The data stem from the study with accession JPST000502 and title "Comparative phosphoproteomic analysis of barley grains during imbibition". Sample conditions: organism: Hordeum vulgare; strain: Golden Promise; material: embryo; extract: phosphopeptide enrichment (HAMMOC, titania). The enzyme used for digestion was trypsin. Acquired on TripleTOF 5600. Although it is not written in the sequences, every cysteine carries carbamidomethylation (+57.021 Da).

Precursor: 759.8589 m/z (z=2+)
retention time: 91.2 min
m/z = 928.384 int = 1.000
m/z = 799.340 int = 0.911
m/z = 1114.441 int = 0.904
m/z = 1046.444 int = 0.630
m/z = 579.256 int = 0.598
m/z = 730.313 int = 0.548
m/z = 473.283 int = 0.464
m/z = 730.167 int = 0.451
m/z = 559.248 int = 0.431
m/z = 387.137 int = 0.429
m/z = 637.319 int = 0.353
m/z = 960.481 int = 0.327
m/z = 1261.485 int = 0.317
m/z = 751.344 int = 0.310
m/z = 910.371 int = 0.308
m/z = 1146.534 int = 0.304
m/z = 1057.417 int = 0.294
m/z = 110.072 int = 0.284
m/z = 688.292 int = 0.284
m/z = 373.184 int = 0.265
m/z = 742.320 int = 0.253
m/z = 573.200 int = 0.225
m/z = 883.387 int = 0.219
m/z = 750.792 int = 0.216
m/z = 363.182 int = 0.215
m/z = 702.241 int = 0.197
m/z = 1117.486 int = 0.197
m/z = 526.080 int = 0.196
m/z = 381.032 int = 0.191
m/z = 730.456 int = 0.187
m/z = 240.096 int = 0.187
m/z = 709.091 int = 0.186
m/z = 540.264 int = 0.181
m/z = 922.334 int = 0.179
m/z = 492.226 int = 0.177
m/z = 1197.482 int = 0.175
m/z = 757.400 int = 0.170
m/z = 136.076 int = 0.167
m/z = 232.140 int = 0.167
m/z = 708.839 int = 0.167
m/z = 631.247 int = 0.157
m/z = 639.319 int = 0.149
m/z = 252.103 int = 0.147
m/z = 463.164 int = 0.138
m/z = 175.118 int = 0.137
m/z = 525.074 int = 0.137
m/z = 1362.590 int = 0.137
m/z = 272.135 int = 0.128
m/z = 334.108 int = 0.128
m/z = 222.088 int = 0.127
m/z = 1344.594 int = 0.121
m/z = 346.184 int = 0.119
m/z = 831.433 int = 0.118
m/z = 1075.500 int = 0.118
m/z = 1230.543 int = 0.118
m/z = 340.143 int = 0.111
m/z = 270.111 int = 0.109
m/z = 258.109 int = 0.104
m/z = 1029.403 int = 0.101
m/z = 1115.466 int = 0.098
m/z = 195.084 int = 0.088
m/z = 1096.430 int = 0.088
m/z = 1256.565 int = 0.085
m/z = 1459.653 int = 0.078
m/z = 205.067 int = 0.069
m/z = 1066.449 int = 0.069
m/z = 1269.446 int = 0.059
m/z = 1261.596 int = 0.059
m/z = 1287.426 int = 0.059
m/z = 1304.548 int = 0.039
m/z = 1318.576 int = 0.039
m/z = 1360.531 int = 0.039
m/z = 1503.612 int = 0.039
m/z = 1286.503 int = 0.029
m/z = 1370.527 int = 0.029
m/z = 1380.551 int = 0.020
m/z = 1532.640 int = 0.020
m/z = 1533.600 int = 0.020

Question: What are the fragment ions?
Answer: y(1) +R (175.12) | y(4) +AIN (473.28) | y(8) (831.43) | y(9) +E (960.48) | y(10) +D (1075.50) | y(11) +A (1146.53) | y(13) +TD (1362.59) | b(3) +RTD (373.18) | b(5) +AD (559.25) | b(6) +E (688.29) | b(10) (1046.44) | b(11) +A (1117.49) | b(12) +I (1230.54) | b(13) +N (1344.59) | y(2)-NH3 (272.14) | b(10)-NH3 (1029.40) | parent-NH3^2+ (751.34)

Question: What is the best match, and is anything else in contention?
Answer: RTDADEAATDAINR
P(correct): 99%
Probable co-eluting peptide: EQM[+15.9949]GEEGYSEMGR [z=2] - y(2) (232.14) | b(2) (258.11) | y(3) (363.18) | y(4) (492.23) | y(5) (579.26) | y(6) (742.32) | y(7) (799.34) | y(8) (928.38) | y(10) (1114.44) | y(11) (1261.49)